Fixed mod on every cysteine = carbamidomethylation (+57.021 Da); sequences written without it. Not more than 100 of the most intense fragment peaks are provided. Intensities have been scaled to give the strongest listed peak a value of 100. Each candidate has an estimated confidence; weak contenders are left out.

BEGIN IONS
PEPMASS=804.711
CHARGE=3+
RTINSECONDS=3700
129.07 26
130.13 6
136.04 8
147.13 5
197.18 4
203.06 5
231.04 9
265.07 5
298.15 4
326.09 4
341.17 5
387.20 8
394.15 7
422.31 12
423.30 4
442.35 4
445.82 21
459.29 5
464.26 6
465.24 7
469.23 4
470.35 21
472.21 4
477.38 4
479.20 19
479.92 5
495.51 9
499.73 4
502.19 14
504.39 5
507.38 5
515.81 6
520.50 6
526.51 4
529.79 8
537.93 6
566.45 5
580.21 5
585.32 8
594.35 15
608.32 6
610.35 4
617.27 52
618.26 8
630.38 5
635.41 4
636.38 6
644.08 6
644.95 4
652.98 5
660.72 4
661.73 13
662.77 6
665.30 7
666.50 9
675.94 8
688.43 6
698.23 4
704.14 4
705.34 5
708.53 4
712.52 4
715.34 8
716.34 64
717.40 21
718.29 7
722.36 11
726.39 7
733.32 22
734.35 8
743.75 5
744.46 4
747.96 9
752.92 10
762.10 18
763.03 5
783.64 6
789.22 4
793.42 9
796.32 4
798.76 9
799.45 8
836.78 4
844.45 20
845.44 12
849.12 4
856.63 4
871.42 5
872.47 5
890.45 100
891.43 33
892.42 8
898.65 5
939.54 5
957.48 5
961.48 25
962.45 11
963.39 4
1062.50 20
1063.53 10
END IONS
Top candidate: RDDDDVKITEYTAPAGGWGSMK (high)
Modified residues: none
Chemical formula: C103H158N28O37S
Theoretical neutral mass: 2411.1063 Da
Explained intensity: 59%
Neutral mass: 2411.111 Da
Residues whose order the peaks leave open: R1-D3, T9-E10, G19-M21
Ion assignments: a1 or y1-H2O at 129.07, imm Y at 136.04, y1 at 147.13, b3 at 387.20, y4 at 422.31, y4 M+1 at 423.30, y9++ at 445.82, b4 at 502.19, b10++ at 594.35, y5 at 608.32, b5 at 617.27, b5 M+1 at 618.26, y6 at 665.30, b11++ at 675.94, y7-NH3 at 705.34, b6 at 716.34, b6 M+1 at 717.40, y7 at 722.36, b12++ at 726.39, b13-H2O++ or y21+++ at 752.92, b13++ at 762.10, y8 at 793.42, precursor-H2O+++ at 798.76, b7 at 844.45, b7 M+1 at 845.44, y9-H2O at 872.47, y9 at 890.45, y9 M+1 at 891.43, b8-H2O at 939.54, b8 at 957.48, y10 at 961.48, y10 M+1 at 962.45, y11 at 1062.50, y11 M+1 at 1063.53

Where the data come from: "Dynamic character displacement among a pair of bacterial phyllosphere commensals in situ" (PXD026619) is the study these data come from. Species in the dataset: Rhizobium sp. Leaf68 and Sphingomonas sp. Leaf257. The protein sample was treated with trypsin for digestion. Instrument and fragmentation method: Orbitrap Fusion, HCD. Low-resolution MS/MS; allow 0.5 m/z on fragment masses.